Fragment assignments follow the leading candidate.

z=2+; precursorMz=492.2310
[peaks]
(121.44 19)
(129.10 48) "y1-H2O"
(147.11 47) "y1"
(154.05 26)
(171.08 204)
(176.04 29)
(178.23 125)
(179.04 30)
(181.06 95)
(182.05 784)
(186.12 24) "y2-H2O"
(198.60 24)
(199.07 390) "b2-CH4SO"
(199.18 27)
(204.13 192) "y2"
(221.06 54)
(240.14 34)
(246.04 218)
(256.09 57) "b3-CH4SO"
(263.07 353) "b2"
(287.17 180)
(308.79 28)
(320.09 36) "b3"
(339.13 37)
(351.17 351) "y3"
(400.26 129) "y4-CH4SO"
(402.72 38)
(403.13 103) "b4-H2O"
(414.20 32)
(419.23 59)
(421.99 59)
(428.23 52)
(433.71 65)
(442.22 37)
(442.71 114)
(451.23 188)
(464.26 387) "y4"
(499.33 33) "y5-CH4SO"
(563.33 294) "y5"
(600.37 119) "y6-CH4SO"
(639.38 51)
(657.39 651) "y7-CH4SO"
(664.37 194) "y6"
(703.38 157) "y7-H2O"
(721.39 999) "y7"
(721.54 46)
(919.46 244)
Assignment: DM[+15.9949]GTVLM[+15.9949]GK (confident, 99%)
Modifications: oxidation on M2 and oxidation on M7 | Elemental formula: C39H70N10O15S2 | Theoretical neutral mass: 982.4464 Da | Intensity explained: 61% | Cleavages seen: 7 of 8 | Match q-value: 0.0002

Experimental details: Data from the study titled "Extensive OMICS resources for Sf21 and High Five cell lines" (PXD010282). The study's record names Spodoptera frugiperda and Trichoplusia ni. The sample: strain: High Five; material: cells; extract: tryptic peptides, high pH reversed-phase prefractionated; method: MaxQuant Andromeda peak list, HCD FTMS. Proteins were cut into peptides with trypsin. The peak lists were processed by MaxQuant, which moves fragments of known charge to their 1+ m/z.